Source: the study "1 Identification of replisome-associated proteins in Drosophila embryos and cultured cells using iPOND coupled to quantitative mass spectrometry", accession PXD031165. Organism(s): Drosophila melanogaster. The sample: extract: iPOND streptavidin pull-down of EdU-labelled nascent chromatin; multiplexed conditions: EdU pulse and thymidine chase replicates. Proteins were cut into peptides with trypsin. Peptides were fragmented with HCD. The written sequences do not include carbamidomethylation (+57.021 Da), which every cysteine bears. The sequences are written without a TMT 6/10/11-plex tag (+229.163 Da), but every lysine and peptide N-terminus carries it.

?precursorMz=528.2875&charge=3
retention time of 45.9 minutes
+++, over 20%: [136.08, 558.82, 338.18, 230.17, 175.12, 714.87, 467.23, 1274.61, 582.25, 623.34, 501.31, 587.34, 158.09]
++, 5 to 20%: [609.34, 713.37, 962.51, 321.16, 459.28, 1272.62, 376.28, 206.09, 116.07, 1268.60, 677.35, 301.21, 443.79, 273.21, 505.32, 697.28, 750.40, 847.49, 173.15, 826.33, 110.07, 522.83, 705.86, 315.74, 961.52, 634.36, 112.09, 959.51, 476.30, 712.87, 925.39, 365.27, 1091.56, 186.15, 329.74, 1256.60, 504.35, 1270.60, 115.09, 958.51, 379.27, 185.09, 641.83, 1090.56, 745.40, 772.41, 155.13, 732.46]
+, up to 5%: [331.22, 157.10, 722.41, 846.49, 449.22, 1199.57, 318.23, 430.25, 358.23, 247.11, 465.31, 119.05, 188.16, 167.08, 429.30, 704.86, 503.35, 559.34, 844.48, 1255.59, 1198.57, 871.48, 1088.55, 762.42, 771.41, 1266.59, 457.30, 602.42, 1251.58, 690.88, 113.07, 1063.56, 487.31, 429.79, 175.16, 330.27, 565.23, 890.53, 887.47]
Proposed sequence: AKVEDDEYR (confident)
Modifications: only the fixed ones | Monoisotopic mass: 1581.8404 Da | Precursor error: +0.2 ppm | Explained intensity: 52% | Bond coverage: 8 of 8 | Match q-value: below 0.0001 | From protein: ATP-dependent helicase brm (brm, P25439) | Location: 736-744 | Taxon: Drosophila melanogaster | Observed mass: 1581.841 Da
Ion assignments:
112.09,imm R-NH3
136.08,imm Y
158.09,y1-NH3
175.12,y1
230.17,tag ion
273.21,a1
301.21,b1
321.16,y2-NH3
329.74,b2^2+
338.18,y2
379.27,b3^2+
443.79,b4^2+
449.22,y3-H2O
467.23,y3
501.31,b5^2+
558.82,b6^2+
565.23,y4-NH3
582.25,y4
623.34,b7^2+
641.83,y8^2+
697.28,y5
826.33,y6
925.39,y7